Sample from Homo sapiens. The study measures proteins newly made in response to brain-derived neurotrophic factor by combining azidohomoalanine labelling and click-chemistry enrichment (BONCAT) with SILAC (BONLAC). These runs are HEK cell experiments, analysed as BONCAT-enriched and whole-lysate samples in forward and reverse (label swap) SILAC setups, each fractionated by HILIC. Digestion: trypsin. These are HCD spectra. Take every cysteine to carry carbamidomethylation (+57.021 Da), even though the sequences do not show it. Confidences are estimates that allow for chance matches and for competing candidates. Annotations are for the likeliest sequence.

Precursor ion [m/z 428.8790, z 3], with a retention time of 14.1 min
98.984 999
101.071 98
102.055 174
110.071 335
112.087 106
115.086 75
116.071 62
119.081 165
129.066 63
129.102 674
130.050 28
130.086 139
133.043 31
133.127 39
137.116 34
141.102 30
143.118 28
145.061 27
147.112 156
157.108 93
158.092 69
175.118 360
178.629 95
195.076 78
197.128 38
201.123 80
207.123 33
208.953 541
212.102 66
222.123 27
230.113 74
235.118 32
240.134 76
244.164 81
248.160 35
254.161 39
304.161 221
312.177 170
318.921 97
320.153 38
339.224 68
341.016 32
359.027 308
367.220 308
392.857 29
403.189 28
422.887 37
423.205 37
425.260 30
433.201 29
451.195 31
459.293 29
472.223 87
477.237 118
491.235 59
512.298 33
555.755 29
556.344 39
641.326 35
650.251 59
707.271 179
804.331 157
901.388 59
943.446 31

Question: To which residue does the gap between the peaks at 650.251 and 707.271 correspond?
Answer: Difference 57.020, in line with glycine (G) (residue mass 57.021).

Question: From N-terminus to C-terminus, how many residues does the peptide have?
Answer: The peptide is 11 residues long.

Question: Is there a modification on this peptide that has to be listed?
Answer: No modification to report.

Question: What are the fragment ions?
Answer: 175.118 = y1 | 304.161 = y2 | 433.201 = y3 | 650.251 = y5 | 707.271 = y6 | 804.331 = y7 | 901.388 = y8 | 451.195 = y8^2+ | 157.108 = b2^2+ | 491.235 = b9^2+ | 555.755 = b10^2+ | 158.092 = y1-NH3 | 367.220 = b3-NH3 | 423.205 = precursor-NH3^3+ | 212.102 = int(PGG) | 102.055 = Imm-E | 112.087 = Imm-R-NH3 | 133.043 = Imm-C(cam)

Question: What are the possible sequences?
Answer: RRAPPGGCEER (confidence 99%)

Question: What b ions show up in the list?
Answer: b2, b9 and b10.

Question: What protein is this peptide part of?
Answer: Exosome complex component MTR3 (EXOSC6, Q5RKV6), residues 110 to 120.

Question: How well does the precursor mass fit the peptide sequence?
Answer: The theoretical m/z is 428.8790, which gives an error of -0.1 ppm.